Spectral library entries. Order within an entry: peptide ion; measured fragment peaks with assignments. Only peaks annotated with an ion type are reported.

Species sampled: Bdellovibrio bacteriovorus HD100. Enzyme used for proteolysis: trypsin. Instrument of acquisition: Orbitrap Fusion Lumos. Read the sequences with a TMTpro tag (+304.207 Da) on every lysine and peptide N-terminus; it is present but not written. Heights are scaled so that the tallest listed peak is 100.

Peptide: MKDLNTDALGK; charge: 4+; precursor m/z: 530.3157
BEGIN PEAKS
217.081,4 [internal TD]
305.214,6 [tag ion]
311.215,3 [y3^2+]
434.782,16 [b2^2+]
436.255,5 [b1]
451.319,15 [y1]
492.295,81 [b3^2+]
508.341,100 [y2]
548.337,8 [internal KD]
548.837,44 [b4^2+]
605.858,34 [b5^2+]
621.424,14 [y3]
647.375,3 [b6-18^2+]
656.383,4 [b6^2+]
692.461,5 [y4]
704.889,4 [b7-18^2+]
705.382,6 [b7-17^2+]
713.895,67 [b7^2+]
740.903,3 [b8-17^2+]
749.413,21 [b8^2+]
END PEAKS
Chance of being right: 99%